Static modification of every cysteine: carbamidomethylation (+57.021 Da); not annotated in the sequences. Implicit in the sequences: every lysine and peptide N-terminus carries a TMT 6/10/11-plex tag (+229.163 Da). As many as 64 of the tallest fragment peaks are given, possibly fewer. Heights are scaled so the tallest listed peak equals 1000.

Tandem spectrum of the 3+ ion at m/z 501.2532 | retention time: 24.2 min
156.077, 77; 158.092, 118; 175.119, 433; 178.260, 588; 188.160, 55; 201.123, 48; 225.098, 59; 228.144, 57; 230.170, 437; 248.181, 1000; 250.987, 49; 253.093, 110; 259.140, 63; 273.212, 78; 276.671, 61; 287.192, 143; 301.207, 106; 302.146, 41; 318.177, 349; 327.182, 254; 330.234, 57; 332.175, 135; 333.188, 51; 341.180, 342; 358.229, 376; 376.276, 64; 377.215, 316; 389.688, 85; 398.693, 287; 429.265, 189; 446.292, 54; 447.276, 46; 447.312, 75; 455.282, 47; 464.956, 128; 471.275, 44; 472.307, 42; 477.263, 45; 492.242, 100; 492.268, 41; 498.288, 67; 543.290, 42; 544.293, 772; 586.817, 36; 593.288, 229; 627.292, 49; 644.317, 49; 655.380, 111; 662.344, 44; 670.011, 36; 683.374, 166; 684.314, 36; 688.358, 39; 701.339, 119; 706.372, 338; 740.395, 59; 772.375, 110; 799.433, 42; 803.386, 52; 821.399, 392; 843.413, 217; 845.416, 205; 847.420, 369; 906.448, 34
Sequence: GAAN[Deamidated]HDLTDTTR [99%]
PTMs: deamidation on N4
Monoisotopic mass: 1500.7371 Da
Mass error: +0.4 ppm
Explained intensity: 49%
Bonds covered: 10 of 11
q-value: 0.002
Observed mass: 1500.738 Da
Fragment assignments:
156.077, 77 = n/a; 158.092, 118 = y1-NH3; 175.119, 433 = y1; 178.260, 588 = n/a; 188.160, 55 = n/a; 201.123, 48 = n/a; 225.098, 59 = int N[Deamidated]H-CO; 228.144, 57 = n/a; 230.170, 437 = intact tag; 248.181, 1000 = n/a; 250.987, 49 = n/a; 253.093, 110 = int N[Deamidated]H; 259.140, 63 = y2-NH3; 273.212, 78 = n/a; 276.671, 61 = n/a; 287.192, 143 = b1; 301.207, 106 = n/a; 302.146, 41 = n/a; 318.177, 349 = n/a; 327.182, 254 = n/a; 330.234, 57 = a2; 332.175, 135 = b5-H2O++; 333.188, 51 = n/a; 341.180, 342 = b5++; 358.229, 376 = b2; 376.276, 64 = n/a; 377.215, 316 = y3; 389.688, 85 = b6-H2O++; 398.693, 287 = b6++; 429.265, 189 = b3; 446.292, 54 = n/a; 447.276, 46 = n/a; 447.312, 75 = n/a; 455.282, 47 = n/a; 464.956, 128 = n/a; 471.275, 44 = n/a; 472.307, 42 = n/a; 477.263, 45 = n/a; 492.242, 100 = y4; 492.268, 41 = n/a; 498.288, 67 = n/a; 543.290, 42 = n/a; 544.293, 772 = b4; 586.817, 36 = n/a; 593.288, 229 = y5; 627.292, 49 = n/a; 644.317, 49 = n/a; 655.380, 111 = n/a; 662.344, 44 = n/a; 670.011, 36 = n/a; 683.374, 166 = n/a; 684.314, 36 = n/a; 688.358, 39 = y6-H2O; 701.339, 119 = n/a; 706.372, 338 = y6; 740.395, 59 = n/a; 772.375, 110 = n/a; 799.433, 42 = n/a; 803.386, 52 = y7-H2O; 821.399, 392 = y7; 843.413, 217 = n/a; 845.416, 205 = n/a; 847.420, 369 = n/a; 906.448, 34 = n/a

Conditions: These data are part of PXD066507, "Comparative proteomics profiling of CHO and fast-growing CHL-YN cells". organism=Cricetulus griseus. The sample: tmt channels: CHO-K1-IgG cells, CHL-YN-IgG cells, lung tissue (triplicates); fraction: 23. The peptides come from proteins digested with trypsin. Fragment spectra were generated by HCD and measured on Orbitrap Fusion Lumos.